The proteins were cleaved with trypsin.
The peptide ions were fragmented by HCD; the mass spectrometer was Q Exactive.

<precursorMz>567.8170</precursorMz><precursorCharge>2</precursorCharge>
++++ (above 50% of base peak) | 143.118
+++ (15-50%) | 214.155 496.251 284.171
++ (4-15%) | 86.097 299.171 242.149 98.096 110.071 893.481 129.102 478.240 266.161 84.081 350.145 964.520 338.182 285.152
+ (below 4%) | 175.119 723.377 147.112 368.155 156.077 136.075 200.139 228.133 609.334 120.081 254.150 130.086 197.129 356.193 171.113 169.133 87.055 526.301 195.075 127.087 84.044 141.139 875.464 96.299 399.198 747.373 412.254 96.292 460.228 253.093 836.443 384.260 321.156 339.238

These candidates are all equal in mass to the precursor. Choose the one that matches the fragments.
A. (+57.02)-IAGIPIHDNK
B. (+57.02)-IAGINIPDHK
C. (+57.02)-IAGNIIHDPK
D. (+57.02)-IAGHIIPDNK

Answer: B, (+57.02)-IAGINIPDHK.

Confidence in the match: 0.90
Peak annotations: 84.081 K-NH3 immonium, 86.097 L/I immonium, 87.055 N immonium, 110.071 H immonium, 129.102 y1-H2O, 130.086 y1-NH3, 143.118 a1, 147.112 y1, 171.113 b1, 200.139 IN-CO internal, 214.155 a2, 228.133 IN internal, 242.149 b2, 253.093 DH internal, 266.161 y2-H2O, 284.171 y2, 299.171 b3, 350.145 PDH internal, 356.193 AGIN internal, 384.260 a4, 399.198 y3, 412.254 b4, 478.240 y4-H2O, 496.251 y4, 526.301 b5, 609.334 y5, 723.377 y6, 875.464 y8-H2O, 893.481 y8, 964.520 y9